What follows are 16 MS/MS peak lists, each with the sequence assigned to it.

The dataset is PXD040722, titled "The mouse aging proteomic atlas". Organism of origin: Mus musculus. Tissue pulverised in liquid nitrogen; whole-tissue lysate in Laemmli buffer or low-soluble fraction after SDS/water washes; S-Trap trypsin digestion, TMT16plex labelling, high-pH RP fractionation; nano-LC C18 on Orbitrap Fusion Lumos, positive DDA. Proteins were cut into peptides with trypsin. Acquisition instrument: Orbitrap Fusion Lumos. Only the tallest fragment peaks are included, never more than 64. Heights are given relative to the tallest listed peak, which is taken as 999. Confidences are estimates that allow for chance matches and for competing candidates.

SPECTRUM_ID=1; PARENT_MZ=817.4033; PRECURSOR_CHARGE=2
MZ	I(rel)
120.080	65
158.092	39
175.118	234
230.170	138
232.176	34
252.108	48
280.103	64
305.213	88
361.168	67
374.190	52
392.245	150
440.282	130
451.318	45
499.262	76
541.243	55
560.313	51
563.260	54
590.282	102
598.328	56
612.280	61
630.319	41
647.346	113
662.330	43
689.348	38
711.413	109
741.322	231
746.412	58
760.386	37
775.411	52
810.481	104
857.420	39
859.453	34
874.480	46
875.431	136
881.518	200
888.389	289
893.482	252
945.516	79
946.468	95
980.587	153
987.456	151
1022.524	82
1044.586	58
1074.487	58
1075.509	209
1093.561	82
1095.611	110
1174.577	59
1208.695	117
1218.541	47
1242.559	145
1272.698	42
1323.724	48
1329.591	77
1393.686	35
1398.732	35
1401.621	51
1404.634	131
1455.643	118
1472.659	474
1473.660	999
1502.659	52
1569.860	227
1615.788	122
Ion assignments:
- y1+, 175.118
- y5+, 560.313
- y6+, 647.346
- y7+, 746.412
- y8+, 893.482
- y9+, 1022.524
- y10+, 1093.561
- y11+, 1242.559
- b1+, 392.245
- b2+, 541.243
- b3+, 612.280
- b4+, 741.322
- b5+, 888.389
- b6+, 987.456
- b7+, 1074.487
- b9+, 1218.541
- y1-NH3+, 158.092
- y6-NH3+, 630.319
- immonium F, 120.080
- intact tag, 305.213
Top hit: [+304.2071]-SC[+45.9877]AEFVSGSQLR
Certainty: fairly high, 90%
Protein's organism: Mus musculus

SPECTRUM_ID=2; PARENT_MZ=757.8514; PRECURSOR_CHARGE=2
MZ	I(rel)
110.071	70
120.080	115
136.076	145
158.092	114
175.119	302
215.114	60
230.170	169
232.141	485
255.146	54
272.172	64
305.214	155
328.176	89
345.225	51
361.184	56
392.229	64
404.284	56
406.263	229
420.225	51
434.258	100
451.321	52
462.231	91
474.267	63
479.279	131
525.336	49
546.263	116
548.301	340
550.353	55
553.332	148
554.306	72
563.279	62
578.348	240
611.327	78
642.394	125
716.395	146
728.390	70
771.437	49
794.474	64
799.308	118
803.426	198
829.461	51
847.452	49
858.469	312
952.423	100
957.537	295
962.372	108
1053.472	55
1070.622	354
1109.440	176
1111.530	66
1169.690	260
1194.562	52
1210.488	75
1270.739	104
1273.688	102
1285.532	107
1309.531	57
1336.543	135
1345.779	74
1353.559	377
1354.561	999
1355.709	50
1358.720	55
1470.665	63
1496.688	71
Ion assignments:
- y1+, 175.119
- y2+, 232.141
- y3+, 361.184
- y4+, 462.231
- y5+, 563.279
- y7+, 799.308
- y8+, 962.372
- y9+, 1109.440
- b1+, 406.263
- b2+, 553.332
- b3+, 716.395
- b4+, 803.426
- b5+, 952.423
- b6+, 1053.472
- y1-NH3+, 158.092
- y2-NH3+, 215.114
- a2+, 525.336
- immonium F, 120.080
- immonium Y, 136.076
- intact tag, 305.214
Top hit: [+304.2071]-TFYSC[+45.9877]TTEGR
Certainty: fairly high, 90%
Protein's organism: Mus musculus

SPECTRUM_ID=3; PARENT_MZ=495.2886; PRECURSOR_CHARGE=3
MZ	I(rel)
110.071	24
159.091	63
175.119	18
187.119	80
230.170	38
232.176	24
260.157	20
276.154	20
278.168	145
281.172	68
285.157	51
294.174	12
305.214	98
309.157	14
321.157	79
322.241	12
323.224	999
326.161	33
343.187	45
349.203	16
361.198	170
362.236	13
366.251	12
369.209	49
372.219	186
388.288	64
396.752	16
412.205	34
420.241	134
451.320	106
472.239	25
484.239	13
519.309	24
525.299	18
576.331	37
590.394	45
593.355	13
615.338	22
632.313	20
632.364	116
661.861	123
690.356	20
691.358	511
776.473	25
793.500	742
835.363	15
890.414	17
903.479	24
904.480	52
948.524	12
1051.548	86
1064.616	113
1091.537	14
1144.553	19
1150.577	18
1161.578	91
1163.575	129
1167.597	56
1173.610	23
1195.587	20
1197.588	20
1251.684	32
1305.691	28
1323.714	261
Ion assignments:
- y1+, 451.320
- y3+, 793.500
- y6+, 1064.616
- b1+, 420.241
- b2+, 519.309
- b3+, 576.331
- b4+, 691.358
- y2-NH3+, 590.394
- y3-NH3+, 776.473
- y5-NH3+, 948.524
- immonium W, 159.091
- intact tag, 305.214
Top hit: (+304.21)-DVGDWRK(+304.21)
Certainty: fairly high, 95%
Calculated monoisotopic mass: 1482.8440 Da
Bond coverage: 5 of 6
Protein's organism: Mus musculus

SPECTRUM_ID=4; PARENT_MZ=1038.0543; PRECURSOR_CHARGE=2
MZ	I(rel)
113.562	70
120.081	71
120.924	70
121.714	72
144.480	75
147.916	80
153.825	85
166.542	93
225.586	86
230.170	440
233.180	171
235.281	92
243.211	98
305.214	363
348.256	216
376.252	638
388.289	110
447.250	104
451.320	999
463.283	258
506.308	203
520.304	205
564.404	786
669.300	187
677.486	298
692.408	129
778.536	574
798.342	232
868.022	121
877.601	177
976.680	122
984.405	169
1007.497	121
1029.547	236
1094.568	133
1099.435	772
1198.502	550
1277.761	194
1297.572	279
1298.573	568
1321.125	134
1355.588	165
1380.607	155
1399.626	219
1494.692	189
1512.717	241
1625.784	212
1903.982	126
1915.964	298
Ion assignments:
- y1+, 451.320
- y2+, 564.404
- y3+, 677.486
- y4+, 778.536
- y5+, 877.601
- y6+, 976.680
- y9+, 1277.761
- b1+, 376.252
- b2+, 463.283
- b3+, 520.304
- b4+, 669.300
- b5+, 798.342
- b7+, 984.405
- b8+, 1099.435
- b9+, 1198.502
- b10+, 1297.572
- b11-H2O+, 1380.607
- a1+, 348.256
- precursor-NH3++, 1029.547
- intact tag, 305.214
Top hit: [+304.2071]-ASGC[+45.9877]EGEDVVTLLK[+304.2071]
Certainty: fairly high, 90%
Protein's organism: Mus musculus

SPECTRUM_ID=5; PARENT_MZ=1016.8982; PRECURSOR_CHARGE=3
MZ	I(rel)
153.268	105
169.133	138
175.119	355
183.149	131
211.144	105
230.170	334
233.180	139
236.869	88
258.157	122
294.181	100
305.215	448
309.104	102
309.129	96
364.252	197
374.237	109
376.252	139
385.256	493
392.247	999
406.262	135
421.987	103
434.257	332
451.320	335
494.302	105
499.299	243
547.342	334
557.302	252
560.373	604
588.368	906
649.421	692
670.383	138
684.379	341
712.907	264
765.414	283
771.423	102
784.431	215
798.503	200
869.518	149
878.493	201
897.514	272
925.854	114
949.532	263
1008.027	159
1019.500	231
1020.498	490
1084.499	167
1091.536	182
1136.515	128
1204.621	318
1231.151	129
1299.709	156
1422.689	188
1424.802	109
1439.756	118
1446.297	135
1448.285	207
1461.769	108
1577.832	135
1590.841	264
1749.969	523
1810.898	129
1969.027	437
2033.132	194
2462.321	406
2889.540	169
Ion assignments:
- y1+, 451.320
- y3+, 649.421
- y9+, 1424.802
- y9++, 712.907
- y12+, 1749.969
- y19++, 1231.151
- b1+, 392.247
- b3+, 588.368
- b5+, 798.503
- b10+, 1299.709
- a1+, 364.252
- a3+, 560.373
- internal-PVP, 294.181
- intact tag, 305.215
Top hit: (+304.21)-SPVPITTPSDPIDREIEFTPTK(+304.21)
Certainty: fairly high, 90%
Calculated monoisotopic mass: 3047.6676 Da
Bond coverage: 7 of 21
Protein's organism: Mus musculus

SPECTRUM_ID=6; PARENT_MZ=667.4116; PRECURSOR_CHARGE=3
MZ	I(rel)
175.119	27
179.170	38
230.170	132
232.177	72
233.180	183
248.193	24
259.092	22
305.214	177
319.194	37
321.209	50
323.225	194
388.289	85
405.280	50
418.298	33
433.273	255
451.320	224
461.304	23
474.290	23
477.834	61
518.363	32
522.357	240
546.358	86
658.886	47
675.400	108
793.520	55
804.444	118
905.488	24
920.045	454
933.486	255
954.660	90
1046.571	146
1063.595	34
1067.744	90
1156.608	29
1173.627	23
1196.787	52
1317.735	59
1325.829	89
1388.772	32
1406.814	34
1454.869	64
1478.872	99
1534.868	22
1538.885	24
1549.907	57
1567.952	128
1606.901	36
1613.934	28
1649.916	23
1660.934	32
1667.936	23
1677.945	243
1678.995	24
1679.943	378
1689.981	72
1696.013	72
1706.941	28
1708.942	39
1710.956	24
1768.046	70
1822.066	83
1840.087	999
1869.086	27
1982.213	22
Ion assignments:
- y1+, 451.320
- y2+, 522.357
- y3+, 954.660
- y3++, 477.834
- y4+, 1067.744
- y5+, 1196.787
- y6+, 1325.829
- y7+, 1454.869
- y8+, 1567.952
- b1+, 433.273
- b2+, 546.358
- b3+, 675.400
- b4+, 804.444
- b5+, 933.486
- b6+, 1046.571
- b7+, 1478.872
- b8+, 1549.907
- a1+, 405.280
- a2+, 518.363
- a5+, 905.488
- intact tag, 305.214
Top hit: (+304.21)-QLEEEIK(+304.21)AK(+304.21)
Certainty: high, 99%
Calculated monoisotopic mass: 1999.2135 Da
Bond coverage: 8 of 8
Protein's organism: Mus musculus

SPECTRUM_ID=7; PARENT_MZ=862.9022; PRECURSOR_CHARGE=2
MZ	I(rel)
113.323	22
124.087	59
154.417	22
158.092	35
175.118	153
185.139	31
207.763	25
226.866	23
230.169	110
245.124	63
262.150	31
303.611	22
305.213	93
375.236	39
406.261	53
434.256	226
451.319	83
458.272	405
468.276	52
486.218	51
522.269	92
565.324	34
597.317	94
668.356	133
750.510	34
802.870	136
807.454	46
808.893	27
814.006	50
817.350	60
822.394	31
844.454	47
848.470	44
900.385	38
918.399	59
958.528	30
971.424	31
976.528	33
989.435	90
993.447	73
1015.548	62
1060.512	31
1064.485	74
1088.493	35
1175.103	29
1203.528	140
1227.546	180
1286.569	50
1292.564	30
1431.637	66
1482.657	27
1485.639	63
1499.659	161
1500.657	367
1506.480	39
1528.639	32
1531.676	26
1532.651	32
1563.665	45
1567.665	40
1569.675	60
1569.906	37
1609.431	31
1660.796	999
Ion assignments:
- y1+, 175.118
- y2+, 262.150
- y3+, 375.236
- y4+, 522.269
- b1+, 434.256
- b2+, 597.317
- b3+, 668.356
- b4+, 817.350
- b5+, 918.399
- b6+, 989.435
- b7+, 1088.493
- b8+, 1203.528
- y1-NH3+, 158.092
- y2-NH3+, 245.124
- y4-CH4SO+, 458.272
- y8-CH4SO+, 844.454
- y9-CH4SO+, 993.447
- y10-CH4SO+, 1064.485
- y11-CH4SO+, 1227.546
- b5-H2O+, 900.385
- b6-H2O+, 971.424
- b9-CH4SO+, 1286.569
- a1+, 406.261
- a7+, 1060.512
- intact tag, 305.213
Top hit: [+304.2071]-EYAC[+45.9877]TAVDM[+15.9949]ISR
Certainty: fairly high, 90%
Protein's organism: Mus musculus

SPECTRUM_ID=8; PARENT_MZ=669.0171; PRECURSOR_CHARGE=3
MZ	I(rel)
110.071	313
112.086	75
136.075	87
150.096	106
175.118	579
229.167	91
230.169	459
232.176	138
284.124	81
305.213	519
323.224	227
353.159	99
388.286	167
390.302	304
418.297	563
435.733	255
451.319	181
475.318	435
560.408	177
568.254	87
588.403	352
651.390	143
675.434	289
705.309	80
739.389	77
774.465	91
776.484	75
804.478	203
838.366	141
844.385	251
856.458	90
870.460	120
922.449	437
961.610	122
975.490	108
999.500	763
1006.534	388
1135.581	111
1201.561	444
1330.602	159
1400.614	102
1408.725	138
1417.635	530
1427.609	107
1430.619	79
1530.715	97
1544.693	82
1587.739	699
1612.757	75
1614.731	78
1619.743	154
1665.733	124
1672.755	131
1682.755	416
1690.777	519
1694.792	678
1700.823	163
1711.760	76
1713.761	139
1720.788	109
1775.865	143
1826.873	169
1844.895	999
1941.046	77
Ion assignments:
- y1+, 175.118
- y4+, 870.460
- y4++, 435.733
- y5+, 999.500
- y7+, 1201.561
- y8+, 1330.602
- y9+, 1417.635
- y10+, 1530.715
- y11+, 1587.739
- b1+, 418.297
- b2+, 475.318
- b3+, 588.403
- b4+, 675.434
- b5+, 804.478
- b7+, 1006.534
- b8+, 1135.581
- y3-NH3+, 739.389
- y9-NH3+, 1400.614
- a1+, 390.302
- a3+, 560.408
- a5+, 776.484
- immonium R-NH3, 112.086
- intact tag, 305.213
Top hit: [+304.2071]-LGLSESDENC[+45.9877]K[+304.2071]R
Certainty: fairly high, 90%
Protein's organism: Mus musculus

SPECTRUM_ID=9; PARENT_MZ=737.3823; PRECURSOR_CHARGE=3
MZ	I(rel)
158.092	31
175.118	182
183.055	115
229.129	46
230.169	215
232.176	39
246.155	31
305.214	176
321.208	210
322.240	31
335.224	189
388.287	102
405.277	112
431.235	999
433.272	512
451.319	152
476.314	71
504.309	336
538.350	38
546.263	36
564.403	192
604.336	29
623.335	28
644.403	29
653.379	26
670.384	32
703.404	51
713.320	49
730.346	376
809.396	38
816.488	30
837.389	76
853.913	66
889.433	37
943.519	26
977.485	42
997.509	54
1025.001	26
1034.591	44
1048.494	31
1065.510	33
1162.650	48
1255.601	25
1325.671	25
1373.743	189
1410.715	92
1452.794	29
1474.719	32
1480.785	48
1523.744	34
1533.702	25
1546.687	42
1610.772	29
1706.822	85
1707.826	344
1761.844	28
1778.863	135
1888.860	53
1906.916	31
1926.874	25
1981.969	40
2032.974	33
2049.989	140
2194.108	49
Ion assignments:
- y1+, 175.118
- y2+, 246.155
- y4+, 431.235
- y5+, 546.263
- y7+, 730.346
- y8+, 1162.650
- y10+, 1373.743
- y13+, 1706.822
- y13++, 853.913
- y14++, 889.433
- b1+, 433.272
- b2+, 504.309
- b5+, 837.389
- b7+, 1048.494
- b8+, 1480.785
- y1-NH3+, 158.092
- y2-NH3+, 229.129
- y7-NH3+, 713.320
- b4-H2O+, 670.384
- a1+, 405.277
- a2+, 476.314
- a5+, 809.396
- a8+, 1452.794
- internal-PNK[+304.2071], 644.403
- internal-PNK[+304.2071]PSD, 943.519
- internal-PSC[+45.9877]PNK[+304.2071], 977.485
- intact tag, 305.214
Top hit: [+304.2071]-QAPSC[+45.9877]PNK[+304.2071]PSDGQAR
Certainty: fairly high, 90%
Protein's organism: Mus musculus

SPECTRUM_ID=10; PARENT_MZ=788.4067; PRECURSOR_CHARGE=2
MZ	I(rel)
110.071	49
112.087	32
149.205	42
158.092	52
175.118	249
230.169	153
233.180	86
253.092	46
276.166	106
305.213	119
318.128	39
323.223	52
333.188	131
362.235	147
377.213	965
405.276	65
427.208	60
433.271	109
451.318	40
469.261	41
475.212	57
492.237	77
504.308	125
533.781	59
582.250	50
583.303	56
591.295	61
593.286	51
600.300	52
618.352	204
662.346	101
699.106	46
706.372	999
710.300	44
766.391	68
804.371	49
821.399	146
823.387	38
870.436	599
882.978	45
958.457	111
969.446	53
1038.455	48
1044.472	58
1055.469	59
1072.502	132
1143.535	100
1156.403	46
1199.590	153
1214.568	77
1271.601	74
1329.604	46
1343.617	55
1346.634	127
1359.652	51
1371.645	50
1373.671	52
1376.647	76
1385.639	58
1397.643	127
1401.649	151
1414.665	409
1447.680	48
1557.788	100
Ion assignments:
- y1+, 175.118
- y2+, 276.166
- y3+, 377.213
- y4+, 492.237
- y5+, 593.286
- y6+, 706.372
- y7+, 821.399
- y8+, 958.457
- y9+, 1072.502
- y10+, 1143.535
- y11+, 1214.568
- b1+, 362.235
- b2+, 433.271
- b3+, 504.308
- b4+, 618.352
- b6+, 870.436
- b9+, 1199.590
- b9++, 600.300
- y1-NH3+, 158.092
- y4-NH3+, 475.212
- y7-NH3+, 804.371
- y9-NH3+, 1055.469
- b6-NH3++, 427.208
- b8-H2O++, 533.781
- b9-H2O++, 591.295
- a2+, 405.276
- internal-HD, 253.092
- internal-TDT, 318.128
- immonium H, 110.071
- immonium R-NH3, 112.087
- intact tag, 305.213
Top hit: (+304.21)-GAANHDLTDTTR
Certainty: high, 99%
Calculated monoisotopic mass: 1574.7973 Da
Bond coverage: 11 of 11
Protein's organism: Mus musculus

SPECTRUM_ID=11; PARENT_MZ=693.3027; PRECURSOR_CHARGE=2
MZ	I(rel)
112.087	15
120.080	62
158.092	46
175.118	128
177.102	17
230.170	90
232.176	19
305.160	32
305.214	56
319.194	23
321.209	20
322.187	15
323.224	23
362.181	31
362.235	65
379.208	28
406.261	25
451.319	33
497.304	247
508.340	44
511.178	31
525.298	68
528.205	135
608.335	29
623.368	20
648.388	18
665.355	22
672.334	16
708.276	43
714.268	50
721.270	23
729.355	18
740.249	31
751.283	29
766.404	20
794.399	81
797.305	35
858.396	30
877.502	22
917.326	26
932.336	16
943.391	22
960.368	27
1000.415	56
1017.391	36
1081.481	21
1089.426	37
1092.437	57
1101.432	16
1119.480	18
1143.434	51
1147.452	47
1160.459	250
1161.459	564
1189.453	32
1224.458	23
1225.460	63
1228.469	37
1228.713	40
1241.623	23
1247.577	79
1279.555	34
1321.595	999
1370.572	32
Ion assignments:
- y1+, 175.118
- y2+, 322.187
- y3+, 379.208
- y4+, 528.205
- y6+, 714.268
- b1+, 362.235
- b2+, 525.298
- b3+, 672.334
- b4+, 729.355
- b5+, 858.396
- y1-NH3+, 158.092
- y2-NH3+, 305.160
- y3-NH3+, 362.181
- y4-NH3+, 511.178
- y7-CH4SO+, 797.305
- y8-CH4SO+, 960.368
- b3-CH4SO+, 608.335
- b4-CH4SO+, 665.355
- b5-CH4SO+, 794.399
- b6-CH4SO+, 943.391
- b7-CH4SO+, 1000.415
- a2+, 497.304
- immonium R-NH3, 112.087
- immonium F, 120.080
- intact tag, 305.214
Top hit: [+304.2071]-GYM[+15.9949]GEC[+45.9877]GFR
Certainty: fairly high, 90%
Protein's organism: Mus musculus

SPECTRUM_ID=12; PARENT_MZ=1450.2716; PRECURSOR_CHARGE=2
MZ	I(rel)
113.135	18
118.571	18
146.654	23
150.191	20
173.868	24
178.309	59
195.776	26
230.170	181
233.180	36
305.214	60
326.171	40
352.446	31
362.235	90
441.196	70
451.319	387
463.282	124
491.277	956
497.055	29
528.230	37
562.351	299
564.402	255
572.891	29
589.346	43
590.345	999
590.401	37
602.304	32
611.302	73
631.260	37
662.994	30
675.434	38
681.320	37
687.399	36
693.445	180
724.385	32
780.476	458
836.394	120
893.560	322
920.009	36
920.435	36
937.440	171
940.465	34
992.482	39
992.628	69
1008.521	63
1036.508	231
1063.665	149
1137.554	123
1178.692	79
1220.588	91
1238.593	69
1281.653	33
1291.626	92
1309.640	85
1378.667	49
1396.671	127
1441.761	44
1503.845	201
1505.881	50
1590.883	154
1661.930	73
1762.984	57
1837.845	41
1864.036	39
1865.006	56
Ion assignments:
- y1+, 451.319
- y2+, 564.402
- y3+, 693.445
- y4+, 780.476
- y5+, 893.560
- y6+, 992.628
- y7+, 1063.665
- y8+, 1178.692
- y11+, 1503.845
- y12+, 1590.883
- y13+, 1661.930
- y14+, 1762.984
- b1+, 362.235
- b2+, 491.277
- b3+, 590.345
- b4+, 687.399
- b5+, 836.394
- b6+, 937.440
- b7+, 1036.508
- b8+, 1137.554
- b9+, 1238.593
- b10+, 1309.640
- b11+, 1396.671
- y3-H2O+, 675.434
- b9-H2O+, 1220.588
- b10-H2O+, 1291.626
- b11-H2O+, 1378.667
- a2+, 463.282
- a3+, 562.351
- a7+, 1008.521
- a10+, 1281.653
- precursor-NH3++, 1441.761
- internal-EVP, 326.171
- internal-PLDD, 441.196
- internal-PLDDAV, 611.302
- intact tag, 305.214
Top hit: [+304.2071]-GEVPC[+45.9877]TVTTASPLDDAVLSELK[+304.2071]
Certainty: fairly high, 90%
Protein's organism: Mus musculus

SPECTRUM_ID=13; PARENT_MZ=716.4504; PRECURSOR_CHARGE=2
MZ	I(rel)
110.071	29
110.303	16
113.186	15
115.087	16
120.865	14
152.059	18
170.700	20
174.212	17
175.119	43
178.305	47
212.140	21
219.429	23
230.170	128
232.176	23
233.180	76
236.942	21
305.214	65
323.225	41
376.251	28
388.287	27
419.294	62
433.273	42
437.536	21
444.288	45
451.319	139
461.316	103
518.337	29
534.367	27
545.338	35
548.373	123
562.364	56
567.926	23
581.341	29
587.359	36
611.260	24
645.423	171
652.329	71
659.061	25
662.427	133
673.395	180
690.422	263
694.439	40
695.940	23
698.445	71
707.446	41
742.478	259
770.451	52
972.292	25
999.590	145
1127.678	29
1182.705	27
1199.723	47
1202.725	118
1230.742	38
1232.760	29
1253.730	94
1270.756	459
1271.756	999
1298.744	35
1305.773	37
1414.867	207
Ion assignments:
- y1+, 451.319
- y2+, 548.373
- y3+, 645.423
- y4+, 742.478
- b1+, 461.316
- b2+, 562.364
- b3+, 690.422
- b2-NH3+, 545.338
- b3-NH3+, 673.395
- b4-NH3+, 770.451
- a2+, 534.367
- a3+, 662.427
- precursor-H2O++, 707.446
- intact tag, 305.214
Top hit: (+304.21)-RTQPPPK(+304.21)
Certainty: high, 99%
Calculated monoisotopic mass: 1430.8855 Da
Bond coverage: 6 of 6
Protein's organism: Mus musculus

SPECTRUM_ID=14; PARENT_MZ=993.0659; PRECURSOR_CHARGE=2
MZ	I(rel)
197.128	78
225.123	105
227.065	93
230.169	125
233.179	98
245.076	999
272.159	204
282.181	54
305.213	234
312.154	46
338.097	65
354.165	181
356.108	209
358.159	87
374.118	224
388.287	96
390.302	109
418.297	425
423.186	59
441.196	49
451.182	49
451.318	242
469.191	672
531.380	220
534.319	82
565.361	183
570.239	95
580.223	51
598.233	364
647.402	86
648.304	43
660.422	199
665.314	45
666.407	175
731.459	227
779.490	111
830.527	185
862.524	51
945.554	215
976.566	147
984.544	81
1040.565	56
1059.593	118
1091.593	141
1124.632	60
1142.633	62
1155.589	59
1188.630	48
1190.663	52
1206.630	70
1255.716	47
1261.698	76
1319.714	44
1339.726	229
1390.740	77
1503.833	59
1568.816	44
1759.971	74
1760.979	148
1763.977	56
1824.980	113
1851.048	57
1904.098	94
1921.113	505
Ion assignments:
- y1+, 451.318
- y2+, 565.361
- y3+, 666.407
- y4+, 779.490
- y6+, 1040.565
- y7+, 1155.589
- b1+, 418.297
- b2+, 531.380
- b3+, 660.422
- b4+, 731.459
- b5+, 830.527
- b6+, 945.554
- b7+, 1059.593
- b8+, 1206.630
- b9+, 1319.714
- y5-CH4SO+, 862.524
- y6-CH4SO+, 976.566
- y7-CH4SO+, 1091.593
- y8-CH4SO+, 1190.663
- y9-CH4SO+, 1261.698
- y10-CH4SO+, 1390.740
- y11-CH4SO+, 1503.833
- b8-CH4SO+, 1142.633
- b8-H2O+, 1188.630
- b9-CH4SO+, 1255.716
- a1+, 390.302
- precursor-NH3++, 984.544
- intact tag, 305.213
Top hit: (+304.21)-LIEAVDNM(+15.99)LTNK(+304.21)
Certainty: high, 99%
Calculated monoisotopic mass: 1984.1160 Da
Bond coverage: 11 of 11
Protein's organism: Mus musculus

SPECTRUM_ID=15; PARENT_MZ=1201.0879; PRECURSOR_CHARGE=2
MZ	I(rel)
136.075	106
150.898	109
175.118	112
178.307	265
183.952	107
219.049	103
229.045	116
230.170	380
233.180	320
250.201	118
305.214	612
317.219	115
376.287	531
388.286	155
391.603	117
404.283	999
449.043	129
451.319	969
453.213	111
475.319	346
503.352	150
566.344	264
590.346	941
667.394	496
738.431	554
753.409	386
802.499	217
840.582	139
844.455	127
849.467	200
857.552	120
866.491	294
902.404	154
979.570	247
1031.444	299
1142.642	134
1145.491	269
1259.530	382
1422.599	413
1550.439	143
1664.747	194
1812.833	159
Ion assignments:
- y1+, 451.319
- y2+, 566.344
- y3+, 667.394
- y4+, 738.431
- y5+, 866.491
- y6+, 979.570
- y7+, 1142.642
- b1+, 404.283
- b2+, 475.319
- b3+, 590.346
- b4+, 753.409
- b5+, 902.404
- b6+, 1031.444
- b7+, 1145.491
- b8+, 1259.530
- b9+, 1422.599
- y5-NH3+, 849.467
- a1+, 376.287
- immonium Y, 136.075
- intact tag, 305.214
Top hit: [+304.2071]-VADYC[+45.9877]ENNYIQATDK[+304.2071]
Certainty: fairly high, 90%
Protein's organism: Mus musculus

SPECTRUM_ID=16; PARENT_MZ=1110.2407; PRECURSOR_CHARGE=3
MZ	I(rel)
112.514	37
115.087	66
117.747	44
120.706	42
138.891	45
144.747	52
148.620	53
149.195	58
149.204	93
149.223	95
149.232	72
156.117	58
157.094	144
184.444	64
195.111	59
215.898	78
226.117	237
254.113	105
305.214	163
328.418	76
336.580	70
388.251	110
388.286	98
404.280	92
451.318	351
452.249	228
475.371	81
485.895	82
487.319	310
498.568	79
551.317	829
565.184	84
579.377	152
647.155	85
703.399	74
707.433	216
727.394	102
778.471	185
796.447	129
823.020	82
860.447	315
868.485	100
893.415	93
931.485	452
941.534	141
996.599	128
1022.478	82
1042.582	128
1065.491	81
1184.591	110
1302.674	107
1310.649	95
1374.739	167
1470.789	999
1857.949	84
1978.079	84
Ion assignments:
- y1+, 451.318
- y2+, 579.377
- y3+, 707.433
- y4+, 778.471
- y5+, 941.534
- y6+, 1042.582
- y10+, 1470.789
- b1+, 452.249
- b2+, 551.317
- b5+, 860.447
- b6+, 931.485
- b2-CH4SO+, 487.319
- b5-CH4SO+, 796.447
- b9-H2O+, 1184.591
- internal-PP, 195.111
- internal-PQ, 226.117
- intact tag, 305.214
Top hit: (+304.21)-M(+15.99)VPPDAPSSVSTGSPQPPSFTYAQQK(+304.21)
Certainty: fairly high, 90%
Calculated monoisotopic mass: 3327.6942 Da
Bond coverage: 11 of 25
Protein's organism: Mus musculus